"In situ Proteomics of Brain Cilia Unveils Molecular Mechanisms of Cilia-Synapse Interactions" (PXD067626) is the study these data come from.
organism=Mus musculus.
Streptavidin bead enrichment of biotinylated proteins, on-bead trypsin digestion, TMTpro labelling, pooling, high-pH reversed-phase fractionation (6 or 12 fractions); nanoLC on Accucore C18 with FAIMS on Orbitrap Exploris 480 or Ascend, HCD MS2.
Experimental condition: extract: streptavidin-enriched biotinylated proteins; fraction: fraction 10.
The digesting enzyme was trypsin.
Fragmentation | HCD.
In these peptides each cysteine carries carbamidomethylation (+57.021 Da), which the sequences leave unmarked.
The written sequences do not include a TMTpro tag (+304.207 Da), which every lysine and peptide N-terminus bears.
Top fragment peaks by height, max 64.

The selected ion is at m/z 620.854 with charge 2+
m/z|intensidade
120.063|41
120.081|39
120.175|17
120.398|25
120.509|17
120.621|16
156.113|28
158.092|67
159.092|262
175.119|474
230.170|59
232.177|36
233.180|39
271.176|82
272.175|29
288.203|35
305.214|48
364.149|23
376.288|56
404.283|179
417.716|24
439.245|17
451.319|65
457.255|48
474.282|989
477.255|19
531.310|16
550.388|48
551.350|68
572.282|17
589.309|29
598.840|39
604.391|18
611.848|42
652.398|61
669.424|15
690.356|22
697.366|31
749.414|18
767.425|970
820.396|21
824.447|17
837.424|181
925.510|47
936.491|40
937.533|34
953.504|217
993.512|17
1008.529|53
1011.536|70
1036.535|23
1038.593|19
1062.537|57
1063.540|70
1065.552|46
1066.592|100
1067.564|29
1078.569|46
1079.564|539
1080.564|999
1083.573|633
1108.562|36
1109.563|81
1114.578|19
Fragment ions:
y1 +R 175.119
y2 +L 288.203
y3 +W 474.282
y4 +D 589.309
y5 +T 690.356
y6 +F 837.424
b1 +V 404.283
b2 +F 551.350
b3 +T 652.398
b4 +D 767.425
b5 +W 953.504
b6 +L 1066.592
y1-NH3 158.092
y2-NH3 271.176
y3-NH3 457.255
y4-NH3 572.282
y6-NH3 820.396
b4-H2O 749.414
a1 376.288
a5 925.510
a6 1038.593
precursor-H2O++ 611.848
int(FTD) 364.149
imm(F) 120.081
imm(W) 159.092
tag ion 305.214
Peptide call: VFTDWLR
Certainty: 99%
Other possibilities: none in contention
Mods: only the fixed ones
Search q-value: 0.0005
Protein match: Integrator complex assembly factor BRAT1 (Brat1, Q8C3R1)
Taxon: Mus musculus
Stretches of unproven order: none